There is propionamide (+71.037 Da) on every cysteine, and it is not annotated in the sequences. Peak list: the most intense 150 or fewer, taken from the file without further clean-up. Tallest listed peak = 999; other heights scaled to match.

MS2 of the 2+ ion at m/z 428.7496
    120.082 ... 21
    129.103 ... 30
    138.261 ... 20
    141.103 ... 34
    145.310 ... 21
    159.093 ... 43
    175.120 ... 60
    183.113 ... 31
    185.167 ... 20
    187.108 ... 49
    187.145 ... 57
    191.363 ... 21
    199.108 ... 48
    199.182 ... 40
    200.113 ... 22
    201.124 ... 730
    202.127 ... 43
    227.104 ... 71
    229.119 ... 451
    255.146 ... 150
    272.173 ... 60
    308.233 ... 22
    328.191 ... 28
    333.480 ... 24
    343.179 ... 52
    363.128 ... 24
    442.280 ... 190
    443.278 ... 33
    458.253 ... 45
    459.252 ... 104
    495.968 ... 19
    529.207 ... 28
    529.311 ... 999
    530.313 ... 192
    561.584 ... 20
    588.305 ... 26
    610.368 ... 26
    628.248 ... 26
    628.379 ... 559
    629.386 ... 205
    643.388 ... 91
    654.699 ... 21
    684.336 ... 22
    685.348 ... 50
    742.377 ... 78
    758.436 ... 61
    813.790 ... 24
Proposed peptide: DLVSGLPR
Assignment confidence: almost certain, 99%
Theoretical neutral mass: 855.4814 Da; Error: +3.8 ppm; Share of listed intensity explained: 75%; Cleavages seen: 5 of 7; Precursor neutral mass: 855.485 Da; Residues the ladder does not order: D1-L2, G5-L6
Peak assignments: 175.120 -> y1, 187.108 -> int. VS, 201.124 -> a2, 202.127 -> a2 isotope, 229.119 -> b2, 255.146 -> y2-NH3, 272.173 -> y2, 328.191 -> b3, 442.280 -> y4, 529.311 -> y5, 530.313 -> y5 isotope, 610.368 -> y6-H2O, 628.379 -> y6, 629.386 -> y6 isotope

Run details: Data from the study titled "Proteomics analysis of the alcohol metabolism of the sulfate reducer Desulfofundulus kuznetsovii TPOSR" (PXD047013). Source species: Desulfofundulus sp. TPOSR. Experimental condition: strain: TPOSR (DSM 110707); genome: GCF_011393055.1; material: cells; treatment: lactate (20 mM) as electron donor; time: mid-exponential phase. Protease used: trypsin. Mass spectrometer Orbitrap Exploris 480, fragmentation HCD.